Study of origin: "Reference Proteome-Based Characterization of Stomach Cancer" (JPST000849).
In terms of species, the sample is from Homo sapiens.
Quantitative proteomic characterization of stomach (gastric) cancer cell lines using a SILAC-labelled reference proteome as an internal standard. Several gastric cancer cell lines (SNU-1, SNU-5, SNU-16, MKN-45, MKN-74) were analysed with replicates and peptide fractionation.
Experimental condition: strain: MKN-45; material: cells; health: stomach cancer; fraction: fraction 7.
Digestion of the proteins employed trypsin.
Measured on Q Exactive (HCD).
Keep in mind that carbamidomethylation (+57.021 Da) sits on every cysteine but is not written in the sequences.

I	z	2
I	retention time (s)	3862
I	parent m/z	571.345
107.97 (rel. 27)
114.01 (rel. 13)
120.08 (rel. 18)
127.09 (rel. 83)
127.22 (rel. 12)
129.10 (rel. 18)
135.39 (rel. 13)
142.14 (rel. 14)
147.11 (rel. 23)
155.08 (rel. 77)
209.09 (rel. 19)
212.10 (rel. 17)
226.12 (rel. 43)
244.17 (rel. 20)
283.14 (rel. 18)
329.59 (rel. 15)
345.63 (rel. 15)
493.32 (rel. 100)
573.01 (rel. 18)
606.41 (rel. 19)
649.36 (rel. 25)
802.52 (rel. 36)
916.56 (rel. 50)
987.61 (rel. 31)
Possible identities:
#1 GPAGGPVLPQLK[+8.0142], probability 99%
Modified residues: a heavy SILAC label on K12 | Share of listed intensity explained: 69% | Bonds covered: 6 of 11 | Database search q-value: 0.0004 | Species: Homo sapiens | Order taken from the database: G1-P2, P6-V7, P9-K12
Ions assigned: 127.09 a2+ | 155.08 b2+ | 212.10 internal GGP | 226.12 b3+ | 283.14 b4+ | 493.32 y4+ | 606.41 y5+ | 649.36 b8+ | 802.52 y7+ | 916.56 y9+ | 987.61 y10+